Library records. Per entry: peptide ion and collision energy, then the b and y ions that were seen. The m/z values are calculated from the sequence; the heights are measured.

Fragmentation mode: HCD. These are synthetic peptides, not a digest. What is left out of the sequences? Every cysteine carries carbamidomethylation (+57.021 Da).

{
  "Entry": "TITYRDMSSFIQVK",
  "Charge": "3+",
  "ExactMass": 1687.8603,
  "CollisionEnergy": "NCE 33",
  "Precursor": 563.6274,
  "peak_list": [[147.113, 130, "y_1"], [215.139, 160, "b_2"], [246.181, 120, "y_2"], [374.240, 60, "y_3"], [487.324, 50, "y_4"], [605.816, 20, "y_10^2+"], [634.392, 30, "y_5"], [687.348, 80, "y_11^2+"], [721.424, 40, "y_6"], [737.872, 999, "y_12^2+"], [750.378, 20, "b_6"], [794.414, 40, "y_13^2+"], [808.456, 30, "y_7"], [1202.551, 10, "b_10"]]
}

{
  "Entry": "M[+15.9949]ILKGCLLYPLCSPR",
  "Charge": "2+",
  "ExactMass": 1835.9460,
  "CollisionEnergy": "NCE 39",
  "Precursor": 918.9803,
  "peak_list": [[175.119, 310, "y_1"], [261.127, 639, "b_2"], [272.172, 250, "y_2"], [359.204, 210, "y_3"], [374.211, 420, "b_3"], [519.234, 140, "y_4"], [632.318, 70, "y_5"], [729.371, 919, "y_6"], [892.435, 539, "y_7"], [1005.519, 420, "y_8"], [1118.603, 240, "y_9"], [1278.633, 190, "y_10"], [1335.655, 999, "y_11"], [1463.750, 320, "y_12"], [1576.834, 80, "y_13"]]
}

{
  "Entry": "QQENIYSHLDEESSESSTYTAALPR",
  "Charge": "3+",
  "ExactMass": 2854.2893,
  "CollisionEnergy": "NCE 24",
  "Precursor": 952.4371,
  "peak_list": [[175.119, 68, "y_1"], [257.124, 152, "b_2"], [272.172, 847, "y_2"], [385.256, 525, "y_3"], [386.167, 51, "b_3"], [456.293, 423, "y_4"], [527.330, 491, "y_5"], [613.294, 51, "b_5"], [614.783, 68, "b_10^2+"], [628.378, 999, "y_6"], [641.817, 51, "y_12^2+"], [743.826, 169, "b_12^2+"], [787.342, 186, "b_13^2+"], [791.441, 965, "y_7"], [830.858, 51, "b_14^2+"], [863.389, 51, "b_7"], [892.489, 576, "y_8"], [895.379, 220, "b_15^2+"], [938.895, 186, "b_16^2+"], [979.521, 711, "y_9"], [982.411, 68, "b_17^2+"], [996.961, 85, "y_18^2+"], [1040.477, 119, "y_19^2+"], [1066.553, 931, "y_10"], [1114.467, 85, "b_19^2+"], [1122.009, 271, "y_20^2+"], [1164.991, 68, "b_20^2+"], [1178.551, 102, "y_21^2+"], [1195.595, 237, "y_11"], [1228.559, 51, "b_10"], [1235.572, 119, "y_22^2+"], [1236.028, 152, "b_22^2+"], [1282.627, 423, "y_12"], [1292.570, 68, "b_23^2+"], [1300.093, 356, "y_23^2+"], [1369.659, 237, "y_13"], [1486.645, 102, "b_12"], [1498.702, 51, "y_14"], [1660.708, 51, "b_14"], [1742.771, 51, "y_16"]]
}

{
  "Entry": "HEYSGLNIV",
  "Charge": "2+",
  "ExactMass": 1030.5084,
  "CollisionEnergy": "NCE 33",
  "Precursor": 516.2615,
  "peak_list": [[118.086, 100, "y_1"], [231.170, 100, "y_2"], [267.109, 200, "b_2"], [344.158, 10, "b_6^2+"], [430.172, 90, "b_3"], [457.722, 20, "b_8^2+"], [517.204, 50, "b_4"], [574.226, 509, "b_5"], [687.310, 480, "b_6"], [801.353, 999, "b_7"], [914.437, 60, "b_8"]]
}

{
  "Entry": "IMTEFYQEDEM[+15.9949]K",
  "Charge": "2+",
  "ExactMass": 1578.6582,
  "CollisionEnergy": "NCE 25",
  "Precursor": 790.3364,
  "peak_list": [[147.113, 60, "y_1"], [245.132, 519, "b_2"], [294.148, 130, "y_2"], [346.180, 170, "b_3"], [423.191, 90, "y_3"], [475.222, 100, "b_4"], [538.218, 160, "y_4"], [553.229, 70, "y_8^2+"], [622.291, 70, "b_5"], [667.260, 290, "y_5"], [668.274, 250, "y_10^2+"], [733.794, 130, "y_11^2+"], [785.354, 40, "b_6"], [795.319, 350, "y_6"], [913.412, 40, "b_7"], [958.382, 669, "y_7"], [1042.455, 50, "b_8"], [1105.451, 669, "y_8"], [1234.493, 330, "y_9"], [1335.541, 999, "y_10"], [1466.581, 110, "y_11"]]
}

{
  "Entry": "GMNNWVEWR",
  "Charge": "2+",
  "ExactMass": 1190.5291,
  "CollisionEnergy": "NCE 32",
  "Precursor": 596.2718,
  "peak_list": [[175.119, 240, "y_1"], [189.069, 150, "b_2"], [303.112, 60, "b_3"], [361.198, 699, "y_2"], [417.155, 70, "b_4"], [490.241, 669, "y_3"], [589.309, 999, "y_4"], [603.234, 60, "b_5"], [775.389, 490, "y_5"], [889.432, 320, "y_6"], [1003.474, 380, "y_7"]]
}

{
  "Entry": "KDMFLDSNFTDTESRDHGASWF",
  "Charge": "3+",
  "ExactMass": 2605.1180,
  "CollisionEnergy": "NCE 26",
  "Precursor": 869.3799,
  "peak_list": [[166.086, 428, "y_1"], [244.129, 349, "b_2"], [352.166, 444, "y_2"], [375.170, 285, "b_3"], [439.198, 190, "y_3"], [522.238, 238, "b_4"], [531.741, 127, "y_9^2+"], [635.322, 397, "b_5"], [646.786, 333, "y_11^2+"], [704.315, 365, "y_6"], [750.349, 492, "b_6"], [837.381, 143, "b_7"], [928.895, 571, "y_16^2+"], [951.912, 301, "b_16^2+"], [986.409, 618, "y_17^2+"], [1020.442, 650, "b_17^2+"], [1042.951, 666, "y_18^2+"], [1048.953, 174, "b_18^2+"], [1084.471, 777, "b_19^2+"], [1098.492, 159, "b_9"], [1116.485, 571, "y_19^2+"], [1127.987, 999, "b_20^2+"], [1182.005, 555, "y_20^2+"], [1239.519, 698, "y_21^2+"]]
}

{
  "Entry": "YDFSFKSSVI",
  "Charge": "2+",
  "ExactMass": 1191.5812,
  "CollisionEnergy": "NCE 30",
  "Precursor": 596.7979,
  "peak_list": [[132.102, 669, "y_1"], [231.170, 140, "y_2"], [279.098, 999, "b_2"], [426.166, 160, "b_3"], [513.198, 70, "b_4"], [533.329, 190, "y_5"], [680.398, 270, "y_6"], [767.430, 330, "y_7"], [914.498, 430, "y_8"], [962.425, 200, "b_8"], [1029.525, 160, "y_9"], [1061.494, 120, "b_9"]]
}

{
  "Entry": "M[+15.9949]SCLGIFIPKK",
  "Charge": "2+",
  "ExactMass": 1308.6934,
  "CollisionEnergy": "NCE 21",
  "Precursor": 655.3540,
  "peak_list": [[147.113, 70, "y_1"], [235.075, 120, "b_2"], [275.208, 30, "y_2"], [372.261, 999, "y_3"], [395.105, 180, "b_3"], [485.345, 120, "y_4"], [508.189, 130, "b_4"], [538.320, 70, "y_9^2+"], [565.211, 50, "b_5"], [581.836, 20, "y_10^2+"], [632.413, 190, "y_5"], [678.295, 110, "b_6"], [745.497, 60, "y_6"], [802.519, 330, "y_7"], [825.363, 170, "b_7"], [915.603, 140, "y_8"], [938.447, 350, "b_8"], [1075.633, 130, "y_9"], [1162.665, 30, "y_10"]]
}

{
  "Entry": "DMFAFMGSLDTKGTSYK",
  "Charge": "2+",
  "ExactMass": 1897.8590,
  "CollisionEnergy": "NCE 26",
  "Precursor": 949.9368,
  "peak_list": [[147.113, 118, "y_1"], [247.075, 259, "b_2"], [310.176, 59, "y_2"], [394.143, 588, "b_3"], [397.208, 129, "y_3"], [465.180, 752, "b_4"], [498.256, 35, "y_4"], [555.277, 212, "y_5"], [612.249, 494, "b_5"], [644.316, 129, "y_12^2+"], [683.372, 47, "y_6"], [717.850, 364, "y_13^2+"], [743.289, 223, "b_6"], [753.369, 341, "y_14^2+"], [784.420, 270, "y_7"], [800.311, 35, "b_7"], [826.903, 294, "y_15^2+"], [899.447, 235, "y_8"], [1012.531, 188, "y_9"], [1099.563, 235, "y_10"], [1156.584, 999, "y_11"], [1287.625, 658, "y_12"], [1434.693, 341, "y_13"], [1505.730, 106, "y_14"]]
}

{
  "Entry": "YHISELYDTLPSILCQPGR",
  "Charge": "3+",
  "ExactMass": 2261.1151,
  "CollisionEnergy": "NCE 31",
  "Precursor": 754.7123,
  "peak_list": [[175.119, 40, "y_1"], [301.130, 110, "b_2"], [329.193, 180, "y_3"], [365.687, 20, "y_6^2+"], [414.214, 90, "b_3"], [453.721, 20, "b_7^2+"], [457.252, 70, "y_4"], [501.246, 20, "b_4"], [511.235, 20, "b_8^2+"], [514.271, 390, "y_9^2+"], [561.759, 100, "b_9^2+"], [617.282, 300, "y_5"], [630.288, 90, "b_5"], [730.366, 320, "y_6"], [743.372, 270, "b_6"], [843.451, 110, "y_7"], [906.436, 130, "b_7"], [930.483, 180, "y_8"], [1021.463, 140, "b_8"], [1027.535, 999, "y_9"], [1122.510, 180, "b_9"], [1140.619, 20, "y_10"], [1235.594, 100, "b_10"]]
}

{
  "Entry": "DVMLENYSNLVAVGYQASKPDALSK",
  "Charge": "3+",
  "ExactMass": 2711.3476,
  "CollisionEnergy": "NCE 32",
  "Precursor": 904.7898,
  "peak_list": [[147.113, 87, "y_1"], [215.103, 999, "b_2"], [234.145, 175, "y_2"], [346.143, 649, "b_3"], [347.229, 62, "y_3"], [418.266, 125, "y_4"], [459.227, 125, "b_4"], [533.293, 25, "y_5"], [588.270, 75, "b_5"], [604.320, 37, "y_11^2+"], [630.346, 524, "y_6"], [632.830, 87, "y_12^2+"], [682.364, 75, "y_13^2+"], [717.883, 87, "y_14^2+"], [758.441, 112, "y_7"], [767.417, 62, "y_15^2+"], [823.959, 62, "y_16^2+"], [845.473, 150, "y_8"], [865.376, 37, "b_7"], [880.981, 37, "y_17^2+"], [916.510, 225, "y_9"], [924.497, 150, "y_18^2+"], [1006.028, 50, "y_19^2+"], [1044.568, 112, "y_10"], [1063.050, 62, "y_20^2+"], [1090.538, 25, "b_20^2+"], [1127.571, 62, "y_21^2+"], [1207.632, 125, "y_11"], [1264.653, 549, "y_12"], [1363.722, 200, "y_13"], [1434.759, 337, "y_14"], [1533.827, 100, "y_15"]]
}